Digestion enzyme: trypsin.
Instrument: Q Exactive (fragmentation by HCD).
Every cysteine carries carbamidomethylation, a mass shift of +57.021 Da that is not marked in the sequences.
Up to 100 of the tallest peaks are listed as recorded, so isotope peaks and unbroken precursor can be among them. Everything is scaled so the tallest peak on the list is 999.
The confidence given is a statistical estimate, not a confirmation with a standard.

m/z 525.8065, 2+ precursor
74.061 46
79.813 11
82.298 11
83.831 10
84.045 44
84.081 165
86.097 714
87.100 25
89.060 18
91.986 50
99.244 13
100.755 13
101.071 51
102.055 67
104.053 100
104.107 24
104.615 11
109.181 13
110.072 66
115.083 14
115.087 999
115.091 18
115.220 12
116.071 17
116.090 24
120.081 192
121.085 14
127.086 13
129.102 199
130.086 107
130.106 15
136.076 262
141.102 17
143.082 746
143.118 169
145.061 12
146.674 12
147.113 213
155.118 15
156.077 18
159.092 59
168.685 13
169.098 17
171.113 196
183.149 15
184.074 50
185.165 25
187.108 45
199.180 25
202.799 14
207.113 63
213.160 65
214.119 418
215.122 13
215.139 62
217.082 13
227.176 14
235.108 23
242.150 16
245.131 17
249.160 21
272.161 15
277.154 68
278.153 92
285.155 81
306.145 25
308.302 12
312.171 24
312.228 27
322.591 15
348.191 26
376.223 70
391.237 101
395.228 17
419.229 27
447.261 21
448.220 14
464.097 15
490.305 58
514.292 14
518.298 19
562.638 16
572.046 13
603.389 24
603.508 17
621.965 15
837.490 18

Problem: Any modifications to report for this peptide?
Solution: Yes. Mods: carbamylation on the N-terminus.

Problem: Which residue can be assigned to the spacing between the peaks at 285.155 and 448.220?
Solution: A residue mass of 163.063, that of tyrosine (Y), matches the observed gap of 163.065.

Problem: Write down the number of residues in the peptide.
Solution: It has 9 residues.

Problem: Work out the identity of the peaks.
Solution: 84.081 is imm. K-NH3, 86.097 is imm. L/I, 87.100 is imm. L/I+i, 104.053 is imm. M, 115.087 is a1, 129.102 is y1-H2O, 130.086 is y1-NH3, 130.106 is y1-H2O+i, 136.076 is imm. Y, 143.082 is b1, 147.113 is y1, 185.165 is int. LV-CO, 207.113 is int. AY-CO, 213.160 is int. LV, 214.119 is b2, 215.122 is b2+i, 235.108 is int. AY, 245.131 is int. LM, 249.160 is int. YL-CO, 277.154 is int. YL, 278.153 is y2, 285.155 is b3, 306.145 is int. AAY, 348.191 is int. AYL, 376.223 is int. YLV, 391.237 is y3, 419.229 is int. AAYL, 447.261 is int. AYLV, 448.220 is b4, 490.305 is y4, 603.389 is y5, 837.490 is y7

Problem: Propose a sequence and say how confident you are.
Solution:
#1 (+43.01)-VAAYLVLMK 0.85

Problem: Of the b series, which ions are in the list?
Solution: b1, b2, b3 and b4.